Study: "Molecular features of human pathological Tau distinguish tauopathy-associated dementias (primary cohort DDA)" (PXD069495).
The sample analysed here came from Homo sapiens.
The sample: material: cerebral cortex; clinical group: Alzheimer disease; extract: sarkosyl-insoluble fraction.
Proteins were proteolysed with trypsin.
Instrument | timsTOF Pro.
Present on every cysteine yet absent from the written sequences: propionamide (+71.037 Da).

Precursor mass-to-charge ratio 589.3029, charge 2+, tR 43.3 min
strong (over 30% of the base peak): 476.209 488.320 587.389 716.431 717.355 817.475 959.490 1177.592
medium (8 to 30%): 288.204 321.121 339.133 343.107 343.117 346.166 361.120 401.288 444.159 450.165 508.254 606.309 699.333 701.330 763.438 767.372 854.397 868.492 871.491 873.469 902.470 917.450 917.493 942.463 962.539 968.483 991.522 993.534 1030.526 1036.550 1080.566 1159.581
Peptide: EGCTEVSLLR - high
Chemical formula: C48H84N14O18S | Mass error: +8.8 ppm | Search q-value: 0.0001 | Protein match: Heterogeneous nuclear ribonucleoprotein U-like protein 2 (HNRNPUL2, Q1KMD3) | Residues: 306-315 | Taxon: Homo sapiens | Neutral mass: 1176.591 Da
Peak identities:
y2: 288.204
y3: 401.288
y4: 488.320
y5: 587.389
y6: 716.431
y7: 817.475
y8: 991.522
b3: 361.120
y9-H2O: 1030.526
b3-H2O: 343.107
b4-H2O: 444.159
precursor: 1177.592